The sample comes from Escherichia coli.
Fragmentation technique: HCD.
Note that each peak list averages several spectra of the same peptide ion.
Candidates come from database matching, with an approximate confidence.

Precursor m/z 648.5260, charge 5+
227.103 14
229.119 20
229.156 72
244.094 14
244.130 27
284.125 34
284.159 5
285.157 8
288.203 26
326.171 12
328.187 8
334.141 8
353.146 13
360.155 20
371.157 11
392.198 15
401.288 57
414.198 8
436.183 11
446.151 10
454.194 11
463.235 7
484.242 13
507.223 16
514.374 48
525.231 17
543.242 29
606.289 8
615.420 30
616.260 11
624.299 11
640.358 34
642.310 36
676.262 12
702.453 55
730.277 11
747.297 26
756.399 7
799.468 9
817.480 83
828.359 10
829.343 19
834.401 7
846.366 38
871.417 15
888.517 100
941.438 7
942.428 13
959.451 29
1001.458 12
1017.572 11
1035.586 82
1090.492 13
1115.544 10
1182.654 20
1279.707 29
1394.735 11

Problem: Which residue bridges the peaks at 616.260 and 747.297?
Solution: The gap is 131.037, which matches methionine (M), residue mass 131.040.

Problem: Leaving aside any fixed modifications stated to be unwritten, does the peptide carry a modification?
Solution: No reportable modification.

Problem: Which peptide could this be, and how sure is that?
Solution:
* GINESDMVLMPDASTAVIDPFFADSTLIIR | 99%

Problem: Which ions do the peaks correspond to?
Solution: internal-ID (229.12), internal-NE (244.09), internal-PDA (284.13), b3 (285.16), y2 (288.20), internal-IDP (326.17), internal-VID (328.19), internal-FAD (334.14), internal-DPF (360.16), internal-PDAS (371.16), internal-PFF (392.20), y3 (401.29), b4 (414.20), internal-NESD (446.15), internal-PFFA (463.24), internal-DPFF (507.22), y4 (514.37), internal-PDASTA (543.24), y5 (615.42), b6 (616.26), y11^2 (640.36), y6 (702.45), b7-NH3 (730.28), b7 (747.30), y7-H2O (799.47), y7 (817.48), b8-H2O (828.36), b8-NH3 (829.34), b8 (846.37), y8 (888.52), b9-H2O (941.44), b9-NH3 (942.43), b9 (959.45), y9-H2O (1017.57), y9 (1035.59), b10 (1090.49), y10 (1182.65), y11 (1279.71), y12 (1394.74)

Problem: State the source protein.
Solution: Glutamine synthetase (glnA, P0A9C5), residues 60 to 89.

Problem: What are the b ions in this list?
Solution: b3, b4, b6, b7, b8, b9 and b10.

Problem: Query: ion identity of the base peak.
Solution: For m/z 888.517, the assignment is y8: the last 8 residues (ADSTLIIR), charge 1+.

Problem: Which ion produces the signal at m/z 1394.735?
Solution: m/z 1394.735 is due to y12, that is, the last 12 residues (DPFFADSTLIIR), charge 1+.